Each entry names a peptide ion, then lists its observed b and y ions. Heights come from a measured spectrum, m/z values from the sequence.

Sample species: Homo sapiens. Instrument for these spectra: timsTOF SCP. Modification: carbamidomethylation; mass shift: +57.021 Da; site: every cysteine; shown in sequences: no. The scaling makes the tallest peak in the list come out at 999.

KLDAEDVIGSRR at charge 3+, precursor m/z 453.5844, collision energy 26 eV
344.217 476 y6++
357.213 268 b3+
401.730 503 y7++
428.250 75 b4+
466.251 425 y8++
475.274 362 y4+
501.770 999 y9++
559.283 787 y10++
615.826 346 y11++
672.320 236 b6+
687.426 405 y6+
771.388 319 b7+
802.453 319 y7+

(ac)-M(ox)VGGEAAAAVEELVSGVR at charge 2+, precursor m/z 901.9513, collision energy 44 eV
274.187 134 y2+
289.122 981 b2+
331.209 311 y3+
346.143 335 b3+
403.165 713 b4+
418.241 463 y4+
517.309 439 y5+
532.207 999 b5+
603.244 901 b6+
630.393 737 y6+
674.281 713 b7+
745.319 548 b8+
759.436 505 y7+
816.356 676 b9+
888.479 682 y8+
915.424 810 b10+
987.547 652 y9+
1058.584 639 y10+
1129.621 323 y11+
1200.658 110 y12+
1271.695 116 y13+

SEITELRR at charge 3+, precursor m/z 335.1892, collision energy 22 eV
217.082 271 b2+
287.177 269 y4++
331.220 205 y2+
337.701 810 y5++
394.243 999 y6++
444.304 153 y3+
458.764 171 y7++
573.347 214 y4+
674.394 233 y5+

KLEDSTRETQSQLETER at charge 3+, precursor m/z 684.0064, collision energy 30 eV
405.209 999 y3+
486.256 410 b4+
647.336 798 y5+
782.882 689 y13++
823.405 689 b14++
904.917 813 y15++
961.458 736 y16++

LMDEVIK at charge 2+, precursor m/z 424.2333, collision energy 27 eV
260.197 195 y2+
359.265 508 y3+
360.159 53 b3+
488.308 396 y4+
588.270 390 b5+
603.335 999 y5+
734.375 674 y6+

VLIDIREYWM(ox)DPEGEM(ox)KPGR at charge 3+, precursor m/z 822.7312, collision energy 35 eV
213.160 808 b2+
329.193 581 y3+
441.271 333 b4+
457.288 574 y4+
508.745 489 y9++
554.355 390 b5+
566.259 999 y10++
668.342 772 b10++
732.816 559 y12++
733.366 921 y6+
790.388 503 y7+
1016.483 567 y9+
1127.517 567 y18++